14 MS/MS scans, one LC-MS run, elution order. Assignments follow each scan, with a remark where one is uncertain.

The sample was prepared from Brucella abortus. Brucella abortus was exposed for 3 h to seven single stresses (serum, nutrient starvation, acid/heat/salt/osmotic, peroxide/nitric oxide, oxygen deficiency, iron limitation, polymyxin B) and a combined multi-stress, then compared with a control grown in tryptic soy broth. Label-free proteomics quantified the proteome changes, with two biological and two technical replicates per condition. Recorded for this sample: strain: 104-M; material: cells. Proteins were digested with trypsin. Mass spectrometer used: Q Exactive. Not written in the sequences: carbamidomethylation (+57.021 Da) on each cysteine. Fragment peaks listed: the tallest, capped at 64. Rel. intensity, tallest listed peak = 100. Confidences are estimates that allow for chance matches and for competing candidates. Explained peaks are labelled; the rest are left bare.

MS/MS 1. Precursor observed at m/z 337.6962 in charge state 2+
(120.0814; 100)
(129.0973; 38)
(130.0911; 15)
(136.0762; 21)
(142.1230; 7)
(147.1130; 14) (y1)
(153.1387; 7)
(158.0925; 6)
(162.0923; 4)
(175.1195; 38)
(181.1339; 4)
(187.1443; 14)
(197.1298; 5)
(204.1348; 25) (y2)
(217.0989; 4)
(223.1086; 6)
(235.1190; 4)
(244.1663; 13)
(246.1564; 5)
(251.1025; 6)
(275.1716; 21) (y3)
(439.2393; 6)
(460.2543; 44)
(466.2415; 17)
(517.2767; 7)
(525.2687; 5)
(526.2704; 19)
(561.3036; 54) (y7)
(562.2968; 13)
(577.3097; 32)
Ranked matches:
1. IAASGAGK - 60%
Measured neutral mass: 673.378 Da

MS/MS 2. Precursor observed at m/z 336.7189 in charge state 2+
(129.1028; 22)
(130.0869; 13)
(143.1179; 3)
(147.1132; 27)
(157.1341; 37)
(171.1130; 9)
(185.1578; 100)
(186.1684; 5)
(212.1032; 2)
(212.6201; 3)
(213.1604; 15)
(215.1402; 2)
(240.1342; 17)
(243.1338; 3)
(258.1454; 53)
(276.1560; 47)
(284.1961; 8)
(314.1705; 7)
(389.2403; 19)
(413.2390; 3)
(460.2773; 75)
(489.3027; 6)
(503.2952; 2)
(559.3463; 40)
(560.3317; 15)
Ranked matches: no confident match
Measured neutral mass: 671.423 Da

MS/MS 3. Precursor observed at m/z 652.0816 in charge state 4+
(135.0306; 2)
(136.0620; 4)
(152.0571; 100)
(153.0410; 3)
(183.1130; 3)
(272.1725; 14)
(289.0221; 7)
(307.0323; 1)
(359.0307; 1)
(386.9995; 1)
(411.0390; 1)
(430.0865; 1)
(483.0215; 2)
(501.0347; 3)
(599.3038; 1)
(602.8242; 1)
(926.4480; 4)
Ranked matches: unassigned
Measured neutral mass: 2604.297 Da

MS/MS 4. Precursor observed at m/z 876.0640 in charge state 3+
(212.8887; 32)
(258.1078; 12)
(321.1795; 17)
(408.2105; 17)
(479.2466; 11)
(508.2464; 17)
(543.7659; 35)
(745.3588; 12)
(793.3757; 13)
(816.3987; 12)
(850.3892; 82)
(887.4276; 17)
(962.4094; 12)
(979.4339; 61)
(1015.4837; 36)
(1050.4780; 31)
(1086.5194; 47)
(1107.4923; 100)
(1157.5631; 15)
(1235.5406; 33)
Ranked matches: unassigned
Measured neutral mass: 2625.170 Da

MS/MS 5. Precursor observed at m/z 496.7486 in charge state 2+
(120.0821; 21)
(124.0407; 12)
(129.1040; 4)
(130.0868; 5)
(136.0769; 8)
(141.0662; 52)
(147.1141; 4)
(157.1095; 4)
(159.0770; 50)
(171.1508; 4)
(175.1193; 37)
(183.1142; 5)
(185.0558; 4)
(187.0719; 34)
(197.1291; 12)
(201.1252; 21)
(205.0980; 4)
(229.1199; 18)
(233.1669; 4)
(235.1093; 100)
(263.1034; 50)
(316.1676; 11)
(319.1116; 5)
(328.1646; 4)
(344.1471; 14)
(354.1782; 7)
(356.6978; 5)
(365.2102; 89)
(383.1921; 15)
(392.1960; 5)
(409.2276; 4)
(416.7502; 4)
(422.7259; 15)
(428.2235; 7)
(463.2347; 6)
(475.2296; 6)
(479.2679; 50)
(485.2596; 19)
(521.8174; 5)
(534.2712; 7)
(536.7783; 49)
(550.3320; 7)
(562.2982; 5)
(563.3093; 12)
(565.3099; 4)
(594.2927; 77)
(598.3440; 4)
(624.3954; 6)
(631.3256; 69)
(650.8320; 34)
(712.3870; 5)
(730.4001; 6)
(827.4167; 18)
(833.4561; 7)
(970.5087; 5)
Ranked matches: no confident match
Measured neutral mass: 991.483 Da

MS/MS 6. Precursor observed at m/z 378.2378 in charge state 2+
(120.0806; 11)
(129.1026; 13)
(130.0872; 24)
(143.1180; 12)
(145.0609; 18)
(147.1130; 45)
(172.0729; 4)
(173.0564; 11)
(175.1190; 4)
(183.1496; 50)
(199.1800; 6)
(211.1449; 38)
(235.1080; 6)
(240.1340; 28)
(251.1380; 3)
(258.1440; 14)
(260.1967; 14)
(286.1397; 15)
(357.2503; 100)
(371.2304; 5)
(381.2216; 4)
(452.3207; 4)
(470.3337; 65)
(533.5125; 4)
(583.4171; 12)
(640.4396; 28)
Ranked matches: unassigned
Measured neutral mass: 754.461 Da

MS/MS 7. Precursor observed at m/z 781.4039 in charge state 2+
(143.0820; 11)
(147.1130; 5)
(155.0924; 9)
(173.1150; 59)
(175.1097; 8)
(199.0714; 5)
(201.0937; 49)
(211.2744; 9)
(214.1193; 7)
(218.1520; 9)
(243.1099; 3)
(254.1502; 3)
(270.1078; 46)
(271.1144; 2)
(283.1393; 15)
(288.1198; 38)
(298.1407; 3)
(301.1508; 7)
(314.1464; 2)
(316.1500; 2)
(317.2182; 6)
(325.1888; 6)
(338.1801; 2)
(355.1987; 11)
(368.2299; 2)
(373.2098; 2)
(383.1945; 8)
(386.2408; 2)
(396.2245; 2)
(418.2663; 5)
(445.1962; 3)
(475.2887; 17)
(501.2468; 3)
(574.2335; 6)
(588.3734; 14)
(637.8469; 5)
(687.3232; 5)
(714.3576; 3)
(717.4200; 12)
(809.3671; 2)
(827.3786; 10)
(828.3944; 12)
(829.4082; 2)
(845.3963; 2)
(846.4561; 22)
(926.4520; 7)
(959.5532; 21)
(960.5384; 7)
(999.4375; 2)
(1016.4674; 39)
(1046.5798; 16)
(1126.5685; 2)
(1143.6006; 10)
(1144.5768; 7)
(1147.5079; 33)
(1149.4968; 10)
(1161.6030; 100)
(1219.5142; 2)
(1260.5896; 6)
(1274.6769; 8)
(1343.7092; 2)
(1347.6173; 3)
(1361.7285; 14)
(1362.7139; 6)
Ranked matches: no reliable match
Measured neutral mass: 1560.793 Da
Seems to contain ions of: AAASIMGMNNVYYR, charge 2, m/z 780.87; its peaks: b2 143.0820, b3 214.1193, b4 301.1508, y2 338.1801, y3 501.2468, y5 714.3576, y6 828.3944, y8 1016.4674, y9 1147.5079, y10 1260.5896, y11 1347.6173

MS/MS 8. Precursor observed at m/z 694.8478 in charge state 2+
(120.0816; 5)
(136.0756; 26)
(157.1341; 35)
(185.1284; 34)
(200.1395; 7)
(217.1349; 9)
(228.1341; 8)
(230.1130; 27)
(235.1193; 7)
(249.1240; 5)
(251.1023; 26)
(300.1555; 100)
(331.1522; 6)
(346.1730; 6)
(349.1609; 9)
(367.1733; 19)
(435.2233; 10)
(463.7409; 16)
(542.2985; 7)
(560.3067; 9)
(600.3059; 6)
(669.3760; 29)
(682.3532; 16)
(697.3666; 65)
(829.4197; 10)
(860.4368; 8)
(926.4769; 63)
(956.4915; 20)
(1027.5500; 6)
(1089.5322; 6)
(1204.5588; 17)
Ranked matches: no reliable match
Measured neutral mass: 1387.681 Da

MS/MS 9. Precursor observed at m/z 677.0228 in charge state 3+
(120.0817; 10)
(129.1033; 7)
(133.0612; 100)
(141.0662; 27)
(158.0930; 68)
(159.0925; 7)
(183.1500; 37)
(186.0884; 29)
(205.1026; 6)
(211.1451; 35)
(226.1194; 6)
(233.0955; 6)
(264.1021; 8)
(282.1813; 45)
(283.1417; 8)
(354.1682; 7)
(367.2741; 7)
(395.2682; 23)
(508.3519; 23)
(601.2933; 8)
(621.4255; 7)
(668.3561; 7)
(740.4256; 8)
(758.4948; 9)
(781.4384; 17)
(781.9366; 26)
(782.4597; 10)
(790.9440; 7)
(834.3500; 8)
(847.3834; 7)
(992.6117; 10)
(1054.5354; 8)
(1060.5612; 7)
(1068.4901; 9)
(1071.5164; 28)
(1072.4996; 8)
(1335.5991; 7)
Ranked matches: no reliable match
Measured neutral mass: 2028.047 Da

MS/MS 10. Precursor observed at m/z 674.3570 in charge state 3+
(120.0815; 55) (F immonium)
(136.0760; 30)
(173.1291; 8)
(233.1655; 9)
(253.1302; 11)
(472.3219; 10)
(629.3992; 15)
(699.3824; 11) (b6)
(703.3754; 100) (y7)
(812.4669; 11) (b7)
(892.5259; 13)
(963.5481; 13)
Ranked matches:
1. STLFHLISGNFTPSSGSIR - 60%
Measured neutral mass: 2020.049 Da

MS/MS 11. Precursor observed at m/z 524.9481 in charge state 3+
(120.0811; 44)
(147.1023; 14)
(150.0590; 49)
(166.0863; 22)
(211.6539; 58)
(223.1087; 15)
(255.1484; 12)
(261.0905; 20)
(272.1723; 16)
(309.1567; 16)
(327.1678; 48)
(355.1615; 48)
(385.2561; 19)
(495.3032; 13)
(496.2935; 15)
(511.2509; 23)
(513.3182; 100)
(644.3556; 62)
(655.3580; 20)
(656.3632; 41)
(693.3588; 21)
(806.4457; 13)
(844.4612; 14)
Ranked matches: no peptide assigned
Measured neutral mass: 1571.822 Da

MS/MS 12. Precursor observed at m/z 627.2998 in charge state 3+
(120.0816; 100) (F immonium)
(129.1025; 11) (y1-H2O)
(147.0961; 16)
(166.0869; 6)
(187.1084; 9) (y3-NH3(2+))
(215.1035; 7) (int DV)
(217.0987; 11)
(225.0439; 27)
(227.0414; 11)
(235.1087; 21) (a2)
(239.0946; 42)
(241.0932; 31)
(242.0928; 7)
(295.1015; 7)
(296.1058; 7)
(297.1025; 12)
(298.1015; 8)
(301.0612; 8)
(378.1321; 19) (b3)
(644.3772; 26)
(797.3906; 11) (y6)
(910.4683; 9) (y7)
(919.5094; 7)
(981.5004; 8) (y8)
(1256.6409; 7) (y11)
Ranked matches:
1. FDDVFSSTALMEFDKK - 90%
Mods: none
Measured neutral mass: 1878.878 Da

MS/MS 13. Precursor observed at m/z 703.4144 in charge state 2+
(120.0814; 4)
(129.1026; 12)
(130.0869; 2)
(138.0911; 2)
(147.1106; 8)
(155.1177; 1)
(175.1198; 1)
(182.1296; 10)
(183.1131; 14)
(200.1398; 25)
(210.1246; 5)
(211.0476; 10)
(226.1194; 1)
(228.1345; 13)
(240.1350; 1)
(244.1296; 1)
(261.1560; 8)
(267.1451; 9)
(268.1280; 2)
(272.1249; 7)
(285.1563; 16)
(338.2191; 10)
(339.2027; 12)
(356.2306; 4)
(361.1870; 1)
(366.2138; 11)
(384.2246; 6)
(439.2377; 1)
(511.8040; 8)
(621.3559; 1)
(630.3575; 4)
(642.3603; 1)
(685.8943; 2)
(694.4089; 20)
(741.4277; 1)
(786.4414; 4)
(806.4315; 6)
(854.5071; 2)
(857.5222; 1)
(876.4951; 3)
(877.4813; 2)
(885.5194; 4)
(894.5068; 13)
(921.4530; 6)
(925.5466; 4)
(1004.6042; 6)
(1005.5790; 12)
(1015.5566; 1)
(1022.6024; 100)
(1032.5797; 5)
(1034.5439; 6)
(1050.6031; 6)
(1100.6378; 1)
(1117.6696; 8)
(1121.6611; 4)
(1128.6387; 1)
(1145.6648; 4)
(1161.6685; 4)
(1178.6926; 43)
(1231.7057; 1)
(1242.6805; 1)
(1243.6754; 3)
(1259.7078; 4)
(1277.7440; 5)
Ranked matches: no peptide assigned
Measured neutral mass: 1404.814 Da

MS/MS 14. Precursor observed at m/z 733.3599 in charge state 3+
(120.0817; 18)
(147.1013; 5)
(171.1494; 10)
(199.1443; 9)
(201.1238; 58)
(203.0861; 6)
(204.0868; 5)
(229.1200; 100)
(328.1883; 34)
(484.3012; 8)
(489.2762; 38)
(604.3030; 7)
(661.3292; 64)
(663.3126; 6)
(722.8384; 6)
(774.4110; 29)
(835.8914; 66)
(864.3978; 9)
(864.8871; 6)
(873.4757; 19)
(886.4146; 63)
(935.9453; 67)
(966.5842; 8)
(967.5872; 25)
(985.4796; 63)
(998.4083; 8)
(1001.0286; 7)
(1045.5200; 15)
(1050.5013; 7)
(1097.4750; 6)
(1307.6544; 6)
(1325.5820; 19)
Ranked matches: unassigned
Measured neutral mass: 2197.058 Da